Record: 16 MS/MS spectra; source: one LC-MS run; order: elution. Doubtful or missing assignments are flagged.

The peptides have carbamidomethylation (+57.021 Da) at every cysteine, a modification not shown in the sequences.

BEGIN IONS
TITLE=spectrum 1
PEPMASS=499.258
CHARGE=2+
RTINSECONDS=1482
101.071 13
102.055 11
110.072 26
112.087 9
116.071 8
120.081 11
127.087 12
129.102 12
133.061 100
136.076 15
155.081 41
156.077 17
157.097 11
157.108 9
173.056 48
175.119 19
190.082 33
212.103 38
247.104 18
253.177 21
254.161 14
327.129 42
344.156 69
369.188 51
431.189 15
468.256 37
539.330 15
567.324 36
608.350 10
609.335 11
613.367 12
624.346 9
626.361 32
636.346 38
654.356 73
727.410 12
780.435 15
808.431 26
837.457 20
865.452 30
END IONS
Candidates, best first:
- RPDVVSPGGN (99%)
Modified residues: none | Protein: Allophycocyanin alpha chain (apcA, P06112) | Protein's organism: Synechococcus sp.
Fragment annotation:
  112.087 immonium R-NH3
  127.087 int PG-CO
  133.061 y1
  155.081 int PG
  173.056 y2-NH3
  190.082 y2
  212.103 int PGG
  247.104 y3
  254.161 b2
  327.129 y4-NH3
  344.156 y4
  369.188 b3
  431.189 y5
  468.256 b4
  539.330 a5
  567.324 b5
  626.361 a6
  636.346 b6-H2O
  654.356 b6
  780.435 a8
  808.431 b8
  837.457 a9
  865.452 b9

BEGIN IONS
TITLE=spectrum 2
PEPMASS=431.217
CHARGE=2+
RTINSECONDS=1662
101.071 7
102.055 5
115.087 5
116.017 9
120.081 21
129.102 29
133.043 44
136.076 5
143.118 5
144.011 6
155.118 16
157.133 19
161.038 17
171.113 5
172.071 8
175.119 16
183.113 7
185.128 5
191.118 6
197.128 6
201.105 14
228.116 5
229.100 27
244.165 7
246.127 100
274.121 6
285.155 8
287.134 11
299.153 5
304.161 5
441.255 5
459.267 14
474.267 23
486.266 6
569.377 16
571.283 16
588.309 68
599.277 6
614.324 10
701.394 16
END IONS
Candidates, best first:
- CLNGLRE (98%)
Modified residues: only the fixed ones
Fragment annotation:
  102.055 immonium E
  133.043 a1
  143.118 int GL-CO
  171.113 int GL
  172.071 int NG
  246.127 a2
  274.121 b2
  285.155 int LNG
  287.134 y2-NH3
  304.161 y2
  441.255 int NGLR
  474.267 y4
  571.283 y5-NH3
  588.309 y5
  701.394 y6

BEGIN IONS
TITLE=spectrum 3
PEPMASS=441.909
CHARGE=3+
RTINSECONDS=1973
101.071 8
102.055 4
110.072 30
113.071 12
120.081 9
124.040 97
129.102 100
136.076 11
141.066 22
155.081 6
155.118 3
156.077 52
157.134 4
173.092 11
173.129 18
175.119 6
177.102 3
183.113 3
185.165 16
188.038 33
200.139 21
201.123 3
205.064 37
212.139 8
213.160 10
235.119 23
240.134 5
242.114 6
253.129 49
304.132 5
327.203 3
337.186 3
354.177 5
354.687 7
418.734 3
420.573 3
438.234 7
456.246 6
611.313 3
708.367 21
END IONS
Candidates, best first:
- GM[+15.9949]VLAKPGSITPH (99%)
Modified residues: oxidation on M2 | Protein: Elongation factor Tu (tuf, P33171) | Protein's organism: Synechococcus elongatus
Fragment annotation:
  110.072 immonium H
  141.066 b2-CH4SO
  156.077 y1
  205.064 b2
  235.119 y2-H2O
  240.134 b3-CH4SO
  242.114 int PGS
  253.129 y2
  304.132 b3
  354.177 y3
  354.687 y7²⁺
  418.734 y8²⁺
  420.573 prec-CH4SO³⁺
  456.246 int PGSIT
  611.313 y6
  708.367 y7

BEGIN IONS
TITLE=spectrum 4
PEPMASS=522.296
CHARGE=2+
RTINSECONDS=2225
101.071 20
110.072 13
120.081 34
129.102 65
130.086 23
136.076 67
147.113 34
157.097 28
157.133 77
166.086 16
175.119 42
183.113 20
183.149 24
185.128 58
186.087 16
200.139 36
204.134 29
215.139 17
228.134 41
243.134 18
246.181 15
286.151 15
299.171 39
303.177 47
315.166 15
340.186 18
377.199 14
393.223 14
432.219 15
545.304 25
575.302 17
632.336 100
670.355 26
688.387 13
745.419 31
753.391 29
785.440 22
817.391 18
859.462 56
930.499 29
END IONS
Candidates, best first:
- VGTPIELEGK isolated at M+1 (99%)
Modified residues: none | Protein: DUF4330 domain-containing protein (Synpcc7942_1932, Q31LV7) | Protein's organism: Synechococcus elongatus
Fragment annotation:
  129.102 a2
  130.086 y1-NH3
  147.113 y1
  157.097 b2
  204.134 y2
  315.166 y3-H2O
  340.186 int PIE
  393.223 y7²⁺
  575.302 y5
  688.387 y6
  785.440 y7

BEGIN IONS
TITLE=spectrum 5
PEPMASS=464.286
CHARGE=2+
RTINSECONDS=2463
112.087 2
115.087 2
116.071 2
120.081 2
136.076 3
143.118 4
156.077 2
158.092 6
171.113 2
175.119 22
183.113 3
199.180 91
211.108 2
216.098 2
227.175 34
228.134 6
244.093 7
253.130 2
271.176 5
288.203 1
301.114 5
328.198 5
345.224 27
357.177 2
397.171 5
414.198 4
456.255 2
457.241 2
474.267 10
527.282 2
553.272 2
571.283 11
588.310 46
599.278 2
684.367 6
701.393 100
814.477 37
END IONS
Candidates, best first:
- ILLNEGIR (99%)
Modified residues: none
Fragment annotation:
  112.087 immonium R-NH3
  143.118 int GI-CO
  158.092 y1-NH3
  171.113 int GI
  175.119 y1
  199.180 a2
  216.098 int NE-CO
  227.175 b2
  228.134 int LN
  244.093 int NE
  271.176 y2-NH3
  288.203 y2
  301.114 int NEG
  328.198 y3-NH3
  345.224 y3
  357.177 int LNE
  414.198 int LNEG
  456.255 y4-H2O
  457.241 y4-NH3
  474.267 y4
  571.283 y5-NH3
  588.310 y5
  684.367 y6-NH3
  701.393 y6
  814.477 y7

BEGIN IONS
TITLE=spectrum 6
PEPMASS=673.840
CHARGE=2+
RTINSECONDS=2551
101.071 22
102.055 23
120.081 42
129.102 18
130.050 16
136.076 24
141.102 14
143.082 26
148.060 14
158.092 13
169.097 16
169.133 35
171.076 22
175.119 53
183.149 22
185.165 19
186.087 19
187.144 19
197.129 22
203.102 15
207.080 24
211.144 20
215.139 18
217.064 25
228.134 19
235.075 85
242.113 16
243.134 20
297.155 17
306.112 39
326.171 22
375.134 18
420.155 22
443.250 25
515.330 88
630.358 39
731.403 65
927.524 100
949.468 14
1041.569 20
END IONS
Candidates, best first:
- M[+15.9949]SANPVTN[+0.9840]GGLLR (99%)
Modified residues: oxidation on M1 and deamidation on N8 | Protein: Probable phosphoketolase (Synpcc7942_2080, Q31LF9) | Protein's organism: Synechococcus elongatus
Fragment annotation:
  158.092 y1-NH3
  169.133 int PV-CO
  171.076 b2-CH4SO
  175.119 y1
  186.087 int AN
  197.129 int PV
  207.080 a2
  217.064 b2-H2O
  228.134 int GGL
  235.075 b2
  242.113 b3-CH4SO
  306.112 b3
  420.155 b4
  515.330 y5
  630.358 y6
  731.403 y7
  927.524 y9
  1041.569 y10

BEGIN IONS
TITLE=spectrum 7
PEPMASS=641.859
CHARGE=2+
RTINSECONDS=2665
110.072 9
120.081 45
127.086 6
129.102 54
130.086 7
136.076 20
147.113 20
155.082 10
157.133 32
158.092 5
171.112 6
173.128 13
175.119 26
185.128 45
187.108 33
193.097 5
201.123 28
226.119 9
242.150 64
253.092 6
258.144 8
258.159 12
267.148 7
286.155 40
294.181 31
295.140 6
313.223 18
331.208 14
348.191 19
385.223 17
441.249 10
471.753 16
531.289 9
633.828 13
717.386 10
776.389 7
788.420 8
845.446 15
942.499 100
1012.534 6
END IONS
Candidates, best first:
- ALGVPGASVAEGVR (99%)
Modified residues: none
Fragment annotation:
  127.086 int PG-CO
  155.082 int PG
  157.133 a2
  158.092 y1-NH3
  171.112 int LG
  175.119 y1
  185.128 b2
  187.108 int SV
  226.119 int PGA
  242.150 b3
  258.144 int ASV
  331.208 y3
  471.753 y10²⁺
  531.289 y5
  717.386 y7
  788.420 y8
  845.446 y9
  942.499 y10

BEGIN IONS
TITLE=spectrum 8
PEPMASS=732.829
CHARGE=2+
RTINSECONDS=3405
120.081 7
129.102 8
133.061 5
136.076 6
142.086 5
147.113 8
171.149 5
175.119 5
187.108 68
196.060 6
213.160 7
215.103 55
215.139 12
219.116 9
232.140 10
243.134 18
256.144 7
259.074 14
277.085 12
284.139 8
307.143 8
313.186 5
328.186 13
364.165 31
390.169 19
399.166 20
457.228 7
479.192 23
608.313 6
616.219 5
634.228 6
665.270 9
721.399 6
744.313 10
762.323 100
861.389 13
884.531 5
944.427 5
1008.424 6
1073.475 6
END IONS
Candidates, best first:
- DVLEM[+15.9949]VPWDGCK (99%)
Modified residues: oxidation on M5 | Protein: Photosystem I iron-sulfur center (psaC, Q31QV2) | Protein's organism: Synechococcus elongatus
Fragment annotation:
  129.102 y1-H2O
  147.113 y1
  187.108 a2
  213.160 int VL
  215.103 b2
  215.139 int LE-CO
  243.134 int LE
  256.144 int PW-CO
  259.074 int EM[+15.9949]-H2O
  277.085 int EM[+15.9949]
  284.139 int PW
  307.143 y2
  328.186 b3
  364.165 y3
  390.169 int LEM[+15.9949]
  399.166 int PWD
  457.228 b4
  479.192 y4
  616.219 int PWDGC
  665.270 y5
  744.313 y6-H2O
  762.323 y6
  861.389 y7
  944.427 y8-CH4SO
  1008.424 y8
  1073.475 y9-CH4SO

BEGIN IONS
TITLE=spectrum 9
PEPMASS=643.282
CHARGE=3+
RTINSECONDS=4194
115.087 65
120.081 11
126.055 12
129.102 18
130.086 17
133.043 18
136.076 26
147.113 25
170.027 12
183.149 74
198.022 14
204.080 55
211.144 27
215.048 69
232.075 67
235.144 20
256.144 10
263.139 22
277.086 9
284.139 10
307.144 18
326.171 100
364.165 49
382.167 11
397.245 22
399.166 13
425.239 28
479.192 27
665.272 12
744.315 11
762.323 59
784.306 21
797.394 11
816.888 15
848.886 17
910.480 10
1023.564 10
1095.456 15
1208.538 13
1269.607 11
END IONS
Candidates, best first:
- ACPLDVLEM[+15.9949]VPWDGCK and a sodium ion in place of a proton (+21.982 Da), position not fixed by the fragments (40%)
Fragment annotation:
  129.102 y1-H2O
  130.086 y1-NH3
  133.043 immonium C(cam)
  147.113 y1
  204.080 a2
  232.075 b2
  307.144 y2
  326.171 int PLD
  364.165 y3
  399.166 int PWD
  425.239 int PLDV
  479.192 y4
  665.272 y5
  744.315 y6-H2O
  762.323 y6
  816.888 y14-CH4SO²⁺
  848.886 y14²⁺
  1095.456 y9-CH4SO
  1208.538 y10-CH4SO

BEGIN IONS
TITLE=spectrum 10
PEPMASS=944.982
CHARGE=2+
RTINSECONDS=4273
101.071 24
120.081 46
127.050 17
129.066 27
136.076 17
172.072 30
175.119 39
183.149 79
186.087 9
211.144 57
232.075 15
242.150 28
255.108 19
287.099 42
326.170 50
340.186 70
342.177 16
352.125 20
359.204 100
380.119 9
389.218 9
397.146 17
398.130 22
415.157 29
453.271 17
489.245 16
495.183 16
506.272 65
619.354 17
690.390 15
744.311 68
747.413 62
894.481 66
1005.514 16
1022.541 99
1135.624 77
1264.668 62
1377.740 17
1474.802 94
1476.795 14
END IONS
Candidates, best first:
- GAGNDPLEIQFGAIFPSR (99%)
Modified residues: none | Protein: Phycobiliprotein ApcE (apcE, P28035) | Protein's organism: Synechococcus sp.
Fragment annotation:
  101.071 a2
  120.081 immonium F
  129.066 b2
  172.072 int GN
  175.119 y1
  183.149 int PL-CO
  186.087 b3
  211.144 int PL
  242.150 int IQ
  287.099 int GND
  326.170 int DPL
  340.186 int PLE
  342.177 y3-NH3
  359.204 y3
  389.218 int IQF
  397.146 b5-H2O
  398.130 b5-NH3
  415.157 b5
  453.271 int PLEI
  489.245 y4-NH3
  495.183 b6-NH3
  506.272 y4
  619.354 y5
  690.390 y6
  747.413 y7
  894.481 y8
  1005.514 y9-NH3
  1022.541 y9
  1135.624 y10
  1264.668 y11
  1377.740 y12
  1474.802 y13

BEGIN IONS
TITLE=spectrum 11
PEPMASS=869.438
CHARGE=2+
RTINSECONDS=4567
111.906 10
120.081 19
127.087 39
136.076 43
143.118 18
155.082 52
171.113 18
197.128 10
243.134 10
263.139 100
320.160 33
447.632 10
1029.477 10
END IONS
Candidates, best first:
- GLEIGM[+15.9949]AHGFLLYGPF (90%)
Modified residues: oxidation on M6 | Protein: Photosystem I reaction center subunit XI (psaL, P95822) | Protein's organism: Synechococcus elongatus
Fragment annotation:
  120.081 immonium F
  127.087 int GP-CO
  136.076 immonium Y
  143.118 a2
  155.082 int GP
  171.113 b2
  243.134 int LE
  263.139 y2
  320.160 y3
  1029.477 b10

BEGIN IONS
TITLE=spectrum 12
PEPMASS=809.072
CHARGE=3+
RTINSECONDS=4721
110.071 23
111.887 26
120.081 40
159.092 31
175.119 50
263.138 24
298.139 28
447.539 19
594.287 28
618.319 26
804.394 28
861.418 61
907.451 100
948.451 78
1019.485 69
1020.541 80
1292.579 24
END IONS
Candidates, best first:
- LDDHLVDVLLDSAASGWNTVER (90%)
Modified residues: none | Protein: Mg-protoporphyrin IX chelatase (Synpcc7942_0583, Q31QQ4) | Protein's organism: Synechococcus elongatus
Fragment annotation:
  110.071 immonium H
  159.092 immonium W
  175.119 y1
  594.287 b5
  618.319 y5
  804.394 y6
  861.418 y7
  907.451 b8
  948.451 y8
  1019.485 y9
  1020.541 b9
  1292.579 y12

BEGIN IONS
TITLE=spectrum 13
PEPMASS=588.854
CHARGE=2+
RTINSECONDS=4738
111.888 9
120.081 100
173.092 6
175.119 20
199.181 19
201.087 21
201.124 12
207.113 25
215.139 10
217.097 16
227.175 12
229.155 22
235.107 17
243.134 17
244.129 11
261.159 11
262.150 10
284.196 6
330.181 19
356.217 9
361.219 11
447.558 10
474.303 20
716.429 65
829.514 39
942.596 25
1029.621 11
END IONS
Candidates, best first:
- FSLLELLVSR (99%)
Modified residues: none
Fragment annotation:
  120.081 immonium F
  175.119 y1
  199.181 int LL-CO
  201.124 int SL
  207.113 a2
  215.139 int LE-CO
  217.097 b2-H2O
  227.175 int LL
  235.107 b2
  243.134 int LE
  262.150 y2
  330.181 b3-H2O
  356.217 int LLE
  361.219 y3
  474.303 y4
  716.429 y6
  829.514 y7
  942.596 y8
  1029.621 y9

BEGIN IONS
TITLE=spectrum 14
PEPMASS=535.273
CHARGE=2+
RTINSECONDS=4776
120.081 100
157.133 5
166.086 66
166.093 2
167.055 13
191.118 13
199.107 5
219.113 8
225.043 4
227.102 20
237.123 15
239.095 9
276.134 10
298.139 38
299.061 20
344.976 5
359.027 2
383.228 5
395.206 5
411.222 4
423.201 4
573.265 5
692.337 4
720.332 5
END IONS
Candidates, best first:
- FAGFPEAIAF (99%)
Modified residues: none
Fragment annotation:
  120.081 immonium F
  166.086 y1
  191.118 a2
  199.107 int PE-CO
  219.113 b2
  227.102 int PE
  237.123 y2
  276.134 b3
  298.139 int PEA
  395.206 a4
  411.222 int PEAI
  423.201 b4
  692.337 a7
  720.332 b7

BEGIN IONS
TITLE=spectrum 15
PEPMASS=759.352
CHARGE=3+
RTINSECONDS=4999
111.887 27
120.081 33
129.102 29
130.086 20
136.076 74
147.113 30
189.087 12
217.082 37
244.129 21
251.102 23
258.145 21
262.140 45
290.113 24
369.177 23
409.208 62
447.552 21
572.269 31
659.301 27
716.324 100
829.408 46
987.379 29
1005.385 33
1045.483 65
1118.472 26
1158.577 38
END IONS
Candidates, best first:
- N[+0.9840]GITQGDCSAIISELGSYFDK (95%)
Modified residues: deamidation on N1
Fragment annotation:
  120.081 immonium F
  129.102 y1-H2O
  130.086 y1-NH3
  136.076 immonium Y
  147.113 y1
  189.087 int SE-CO
  217.082 int SE
  244.129 y2-H2O
  251.102 int SY
  258.145 a3
  262.140 y2
  369.177 b4-H2O
  409.208 y3
  572.269 b6
  659.301 y5
  716.324 y6
  829.408 y7
  987.379 b10-H2O
  1005.385 b10
  1045.483 y9
  1118.472 b11
  1158.577 y10

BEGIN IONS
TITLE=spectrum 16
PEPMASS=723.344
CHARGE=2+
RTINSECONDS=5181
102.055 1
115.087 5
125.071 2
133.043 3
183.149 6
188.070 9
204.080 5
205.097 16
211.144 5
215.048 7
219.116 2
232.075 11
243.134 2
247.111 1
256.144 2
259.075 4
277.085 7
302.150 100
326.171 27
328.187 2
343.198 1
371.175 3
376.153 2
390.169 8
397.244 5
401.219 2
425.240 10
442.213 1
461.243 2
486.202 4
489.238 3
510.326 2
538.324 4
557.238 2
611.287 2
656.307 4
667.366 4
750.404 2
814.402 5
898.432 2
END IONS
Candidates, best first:
- ACPLDVLEM[+15.9949]VPW (99%)
Modified residues: oxidation on M9 | Protein: Photosystem I iron-sulfur center (psaC, Q31QV2) | Protein's organism: Synechococcus elongatus
Fragment annotation:
  102.055 immonium E
  133.043 immonium C(cam)
  183.149 int PL-CO
  204.080 a2
  205.097 y1
  211.144 int PL
  219.116 int M[+15.9949]V-CO
  232.075 b2
  243.134 int LE
  247.111 int M[+15.9949]V
  259.075 int EM[+15.9949]-H2O
  277.085 int EM[+15.9949]
  302.150 y2
  326.171 int PLD
  328.187 int LDV
  371.175 int CPL
  376.153 int EM[+15.9949]V
  390.169 int LEM[+15.9949]
  401.219 y3
  425.240 int PLDV
  442.213 b4
  486.202 int CPLD
  489.238 int VLEM[+15.9949]
  538.324 int PLDVL
  557.238 b5
  656.307 b6
  667.366 int PLDVLE
  898.432 b8

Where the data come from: Sample origin: Synechococcus elongatus PCC 7942 = FACHB-805. The sample: strain: PCC 7942; material: isolated thylakoid membranes; genotype: wild type; medium: BG11; treatment: growth light (40 µmol photons m-2 s-1); time: 14 days. Digestion: trypsin. The experiment used Q Exactive as its mass spectrometer.